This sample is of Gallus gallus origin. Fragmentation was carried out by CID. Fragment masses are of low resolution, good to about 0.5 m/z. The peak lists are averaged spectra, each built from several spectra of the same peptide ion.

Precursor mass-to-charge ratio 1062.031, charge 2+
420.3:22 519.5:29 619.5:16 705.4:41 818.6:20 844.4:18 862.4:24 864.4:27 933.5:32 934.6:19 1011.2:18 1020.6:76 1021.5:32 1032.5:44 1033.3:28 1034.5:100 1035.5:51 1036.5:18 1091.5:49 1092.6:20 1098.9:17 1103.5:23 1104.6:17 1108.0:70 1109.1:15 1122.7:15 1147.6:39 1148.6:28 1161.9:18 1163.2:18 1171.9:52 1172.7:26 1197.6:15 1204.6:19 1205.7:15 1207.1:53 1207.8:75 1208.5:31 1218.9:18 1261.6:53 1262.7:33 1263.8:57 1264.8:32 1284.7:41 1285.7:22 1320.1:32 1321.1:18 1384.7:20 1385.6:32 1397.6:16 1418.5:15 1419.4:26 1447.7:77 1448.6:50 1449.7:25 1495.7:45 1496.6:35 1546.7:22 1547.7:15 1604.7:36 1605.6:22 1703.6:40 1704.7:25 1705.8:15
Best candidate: GQDYLVWGLASDLWVTGSR (prob. 0.99)
Modifications: none
Chemical formula: C97H143N25O29
Share of listed intensity explained: 39%
Order not shown by the fragments: G1-L5, T16-R19
Peak assignments:
- 420.3: y4
- 705.4: y6
- 818.6: y7
- 844.4: b7-H2O
- 862.4: b7
- 933.5: y8
- 934.6: y8+i
- 1020.6: y9
- 1021.5: y9+i
- 1032.5: b9
- 1033.3: b9+i
- 1091.5: y10
- 1092.6: y10+i
- 1103.5: b10
- 1104.6: b10+i
- 1204.6: y11
- 1205.7: y11+i
- 1261.6: y12
- 1262.7: y12+i
- 1447.7: y13
- 1448.6: y13+i
- 1546.7: y14
- 1547.7: y14+i
- 1604.7: b14
- 1605.6: b14+i